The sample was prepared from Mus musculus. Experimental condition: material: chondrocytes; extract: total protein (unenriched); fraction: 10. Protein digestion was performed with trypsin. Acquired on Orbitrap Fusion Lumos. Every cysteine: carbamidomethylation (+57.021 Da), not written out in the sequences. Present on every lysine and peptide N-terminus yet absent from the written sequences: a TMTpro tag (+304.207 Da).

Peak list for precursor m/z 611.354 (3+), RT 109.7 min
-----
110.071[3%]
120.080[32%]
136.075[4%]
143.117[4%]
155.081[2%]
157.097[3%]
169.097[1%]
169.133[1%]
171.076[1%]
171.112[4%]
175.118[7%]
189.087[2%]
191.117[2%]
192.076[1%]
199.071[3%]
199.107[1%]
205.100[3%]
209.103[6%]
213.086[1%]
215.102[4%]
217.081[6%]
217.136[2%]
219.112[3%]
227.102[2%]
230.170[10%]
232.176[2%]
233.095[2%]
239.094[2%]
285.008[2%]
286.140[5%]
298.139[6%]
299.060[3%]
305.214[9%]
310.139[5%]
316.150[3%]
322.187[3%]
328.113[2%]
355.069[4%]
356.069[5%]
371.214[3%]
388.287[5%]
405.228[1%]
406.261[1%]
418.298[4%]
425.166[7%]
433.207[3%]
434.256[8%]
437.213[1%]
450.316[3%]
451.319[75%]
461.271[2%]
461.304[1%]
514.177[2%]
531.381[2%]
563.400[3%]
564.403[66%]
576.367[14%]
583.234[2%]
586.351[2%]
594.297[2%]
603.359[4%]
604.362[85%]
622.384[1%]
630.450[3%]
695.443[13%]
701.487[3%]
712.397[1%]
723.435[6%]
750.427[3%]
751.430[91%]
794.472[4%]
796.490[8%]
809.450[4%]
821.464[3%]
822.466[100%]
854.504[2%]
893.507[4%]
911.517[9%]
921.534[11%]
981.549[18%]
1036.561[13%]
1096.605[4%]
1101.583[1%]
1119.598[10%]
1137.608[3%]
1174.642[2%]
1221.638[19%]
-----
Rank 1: EGIFAVDTMLK
Probability correct: 99%
Molecular formula: C71[13C]14H140N14[15N]4O23S
Explained intensity: 77%
Taxon: Mus musculus
Precursor neutral mass: 1831.040 Da
Order not shown by the fragments: G2-I3
Ion assignments:
451.319 → y1+
564.403 → y2+
695.443 → y3+
796.490 → y4+
911.517 → y5+
434.256 → b1+
604.362 → b3+
751.430 → b4+
822.466 → b5+
921.534 → b6+
1036.561 → b7+
1137.608 → b8+
893.507 → y5-H2O+
586.351 → b3-H2O+
1119.598 → b8-H2O+
406.261 → a1+
576.367 → a3+
723.435 → a4+
794.472 → a5+
143.117 → internal GI-CO
171.112 → internal GI
189.087 → internal DT-CO
191.117 → internal FA-CO
199.071 → internal DT-H2O
205.100 → internal TM-CO
215.102 → internal VD
217.081 → internal DT
219.112 → internal FA
233.095 → internal TM
286.140 → internal AVD
298.139 → internal VDT-H2O
316.150 → internal VDT
433.207 → internal FAVD
120.080 → immonium F
305.214 → tag ion